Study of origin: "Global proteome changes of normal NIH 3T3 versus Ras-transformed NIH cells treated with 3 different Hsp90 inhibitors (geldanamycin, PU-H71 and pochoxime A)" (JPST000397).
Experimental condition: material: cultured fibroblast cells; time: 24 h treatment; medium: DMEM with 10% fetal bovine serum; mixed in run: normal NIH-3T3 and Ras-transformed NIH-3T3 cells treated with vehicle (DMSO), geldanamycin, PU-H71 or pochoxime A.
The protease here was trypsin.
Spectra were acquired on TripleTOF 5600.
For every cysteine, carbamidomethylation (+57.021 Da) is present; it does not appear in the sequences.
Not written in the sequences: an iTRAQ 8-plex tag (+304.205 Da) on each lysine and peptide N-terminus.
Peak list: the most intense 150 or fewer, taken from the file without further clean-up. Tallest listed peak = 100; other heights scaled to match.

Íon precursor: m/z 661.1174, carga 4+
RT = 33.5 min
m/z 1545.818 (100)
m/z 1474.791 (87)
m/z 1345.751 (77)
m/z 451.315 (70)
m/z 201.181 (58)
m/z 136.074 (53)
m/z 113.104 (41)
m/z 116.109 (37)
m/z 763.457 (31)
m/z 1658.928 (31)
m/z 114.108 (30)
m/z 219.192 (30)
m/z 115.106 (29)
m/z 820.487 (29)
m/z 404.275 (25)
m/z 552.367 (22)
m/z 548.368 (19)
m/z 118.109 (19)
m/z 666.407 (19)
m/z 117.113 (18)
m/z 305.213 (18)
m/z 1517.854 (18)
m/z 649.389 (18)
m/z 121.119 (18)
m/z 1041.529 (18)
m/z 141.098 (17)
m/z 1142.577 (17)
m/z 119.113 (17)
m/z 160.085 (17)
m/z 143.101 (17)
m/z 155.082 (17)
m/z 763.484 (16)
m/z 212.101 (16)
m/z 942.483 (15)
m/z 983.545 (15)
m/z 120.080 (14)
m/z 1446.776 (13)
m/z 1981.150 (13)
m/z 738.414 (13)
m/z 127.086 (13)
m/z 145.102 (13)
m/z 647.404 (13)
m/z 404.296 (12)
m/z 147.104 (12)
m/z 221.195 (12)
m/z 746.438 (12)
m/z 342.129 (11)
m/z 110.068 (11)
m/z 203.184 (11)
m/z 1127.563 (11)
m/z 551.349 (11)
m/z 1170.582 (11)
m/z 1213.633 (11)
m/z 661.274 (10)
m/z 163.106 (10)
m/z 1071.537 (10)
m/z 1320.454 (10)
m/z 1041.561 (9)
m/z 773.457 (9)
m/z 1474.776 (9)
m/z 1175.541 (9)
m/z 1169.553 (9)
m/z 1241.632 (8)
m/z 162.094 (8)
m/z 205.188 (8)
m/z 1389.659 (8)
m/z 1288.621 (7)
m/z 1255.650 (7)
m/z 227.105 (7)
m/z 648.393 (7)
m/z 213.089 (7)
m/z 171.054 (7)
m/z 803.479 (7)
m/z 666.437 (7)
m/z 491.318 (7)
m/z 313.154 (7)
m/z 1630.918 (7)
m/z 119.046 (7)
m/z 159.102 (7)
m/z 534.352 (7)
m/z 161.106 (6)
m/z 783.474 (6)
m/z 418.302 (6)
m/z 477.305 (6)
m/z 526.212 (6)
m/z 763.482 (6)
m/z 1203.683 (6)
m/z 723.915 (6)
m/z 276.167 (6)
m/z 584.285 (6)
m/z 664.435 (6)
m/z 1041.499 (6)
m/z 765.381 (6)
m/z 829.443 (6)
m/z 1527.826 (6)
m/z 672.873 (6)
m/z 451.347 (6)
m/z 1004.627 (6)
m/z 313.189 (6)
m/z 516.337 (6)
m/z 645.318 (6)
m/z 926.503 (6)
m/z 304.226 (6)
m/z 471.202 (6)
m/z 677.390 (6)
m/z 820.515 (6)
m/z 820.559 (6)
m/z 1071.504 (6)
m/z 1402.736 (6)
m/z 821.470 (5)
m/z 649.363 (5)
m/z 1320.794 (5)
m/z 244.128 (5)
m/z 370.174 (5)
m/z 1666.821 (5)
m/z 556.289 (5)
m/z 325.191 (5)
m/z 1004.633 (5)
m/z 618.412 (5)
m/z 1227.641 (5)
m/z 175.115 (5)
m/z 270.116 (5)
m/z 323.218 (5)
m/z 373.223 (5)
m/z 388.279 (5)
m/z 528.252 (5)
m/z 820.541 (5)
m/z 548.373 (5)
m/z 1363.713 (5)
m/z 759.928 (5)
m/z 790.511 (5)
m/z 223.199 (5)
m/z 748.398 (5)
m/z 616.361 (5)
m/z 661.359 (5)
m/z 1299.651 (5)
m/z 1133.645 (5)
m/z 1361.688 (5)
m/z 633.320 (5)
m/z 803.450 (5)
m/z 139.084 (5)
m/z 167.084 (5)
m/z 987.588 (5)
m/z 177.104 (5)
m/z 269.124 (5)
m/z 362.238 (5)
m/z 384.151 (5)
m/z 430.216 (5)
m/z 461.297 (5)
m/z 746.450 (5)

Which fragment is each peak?
451.315 y1, 552.367 y2, 666.407 y3, 763.457 y4, 820.487 y5, 983.545 y6, 404.275 b1, 551.349 b2, 664.435 b3, 820.541 b4, 1004.627 b6, 1345.751 b9, 1474.791 b10, 1545.818 b11, 1658.928 b12, 534.352 y2-H2O, 648.393 y3-H2O, 649.389 y3-NH3, 325.191 y3-NH3++, 746.438 y4-NH3, 373.223 y4-H2O++, 803.450 y5-NH3, 987.588 b6-NH3, 1527.826 b11-H2O, 1630.918 a12, 127.086 int. GP-CO, 155.082 int. GP, 212.101 int. PN, 227.105 int. PE, 269.124 int. GPN, 342.129 int. PED, 370.174 int. GPNT, 526.212 int. PSPED, 136.074 immonium Y, 305.213 whole tag, 113.104 reporter, 114.108 reporter, 115.106 reporter, 116.109 reporter, 117.113 reporter, 118.109 reporter, 119.113 reporter, 121.119 reporter

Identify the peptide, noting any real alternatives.
  VFLRPSPEDEAIYGPNTK	0.99